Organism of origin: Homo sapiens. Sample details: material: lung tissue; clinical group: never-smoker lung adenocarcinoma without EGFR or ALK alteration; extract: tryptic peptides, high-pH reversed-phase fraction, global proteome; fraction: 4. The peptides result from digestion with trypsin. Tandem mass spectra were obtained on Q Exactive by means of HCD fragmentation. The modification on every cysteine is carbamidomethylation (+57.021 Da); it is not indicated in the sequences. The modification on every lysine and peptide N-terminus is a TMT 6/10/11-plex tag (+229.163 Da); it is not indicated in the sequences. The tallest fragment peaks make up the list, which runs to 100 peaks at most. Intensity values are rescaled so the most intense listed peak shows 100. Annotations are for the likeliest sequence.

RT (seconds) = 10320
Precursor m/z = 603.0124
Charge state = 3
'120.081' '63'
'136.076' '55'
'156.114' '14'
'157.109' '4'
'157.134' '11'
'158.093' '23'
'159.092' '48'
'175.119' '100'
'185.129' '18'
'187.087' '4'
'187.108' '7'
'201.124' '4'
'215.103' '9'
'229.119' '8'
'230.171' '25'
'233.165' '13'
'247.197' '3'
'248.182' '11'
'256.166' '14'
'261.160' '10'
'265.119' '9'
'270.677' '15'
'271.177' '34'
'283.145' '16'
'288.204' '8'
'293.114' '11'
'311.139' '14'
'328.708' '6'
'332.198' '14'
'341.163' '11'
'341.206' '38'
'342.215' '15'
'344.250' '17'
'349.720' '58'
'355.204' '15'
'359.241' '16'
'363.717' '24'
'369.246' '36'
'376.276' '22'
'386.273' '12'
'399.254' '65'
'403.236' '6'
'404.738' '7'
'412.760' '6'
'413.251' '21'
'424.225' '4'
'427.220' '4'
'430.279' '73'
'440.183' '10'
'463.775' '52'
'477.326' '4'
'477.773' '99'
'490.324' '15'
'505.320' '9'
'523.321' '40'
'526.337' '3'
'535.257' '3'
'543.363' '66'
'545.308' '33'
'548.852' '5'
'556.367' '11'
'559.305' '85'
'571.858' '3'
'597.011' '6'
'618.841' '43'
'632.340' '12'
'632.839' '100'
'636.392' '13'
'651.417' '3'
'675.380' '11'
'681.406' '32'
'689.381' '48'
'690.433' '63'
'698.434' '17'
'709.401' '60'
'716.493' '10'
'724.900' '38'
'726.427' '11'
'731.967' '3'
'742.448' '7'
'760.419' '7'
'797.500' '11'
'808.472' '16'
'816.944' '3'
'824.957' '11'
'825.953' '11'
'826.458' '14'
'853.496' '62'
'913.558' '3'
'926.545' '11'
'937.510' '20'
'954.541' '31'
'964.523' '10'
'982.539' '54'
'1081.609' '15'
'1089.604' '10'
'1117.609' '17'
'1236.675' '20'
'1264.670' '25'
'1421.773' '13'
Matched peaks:
175.119: y1 +R
288.204: y2 +L
359.241: y3 +A
430.279: y4 +A
543.363: y5 +I
690.433: y6 +F
853.496: y7 +Y
982.539: y8 +E
1081.609: y9 +V
1421.773: y12 +PGW
386.273: b1 +R
270.677: b3^2 +PG
726.427: b4 +W
363.717: b4^2
413.251: b5^2 +V
954.541: b6 +E
477.773: b6^2
1117.609: b7 +Y
559.305: b7^2
1264.670: b8 +F
632.839: b8^2
689.381: b9^2 +I
724.900: b10^2 +A
760.419: b11^2 +A
157.109: y1-H2O
158.093: y1-NH3
271.177: y2-NH3
342.215: y3-NH3
526.337: y5-NH3
964.523: y8-H2O
523.321: b3-NH3
709.401: b4-NH3
355.204: b4-NH3^2
808.472: b5-NH3
404.738: b5-NH3^2
937.510: b6-NH3
698.434: a4
926.545: a6
1089.604: a7
1236.675: a8
597.011: precursor-H2O^3
157.134: internal-IA-CO
185.129: internal-IA
201.124: internal-VE-CO
229.119: internal-VE
233.165: internal-FI-CO
256.166: internal-IAA
261.160: internal-FI
265.119: internal-EY-CO
283.145: internal-YF-CO
293.114: internal-EY
311.139: internal-YF
332.198: internal-FIA
341.163: internal-PGW
403.236: internal-FIAA
424.225: internal-YFI
440.183: internal-EYF
120.081: imm(F)
136.076: imm(Y)
159.092: imm(W)
230.171: tag ion
Proposed peptides:
1. RPGWVEYFIAALR	99%
Modifications: only the fixed ones
Error: +0.6 ppm
Explained intensity: 73%
Source protein: Mitochondrial antiviral-signaling protein (MAVS, Q7Z434)
Taxon: Homo sapiens
Neutral mass: 1806.015 Da
Stretches of unproven order: P2-G3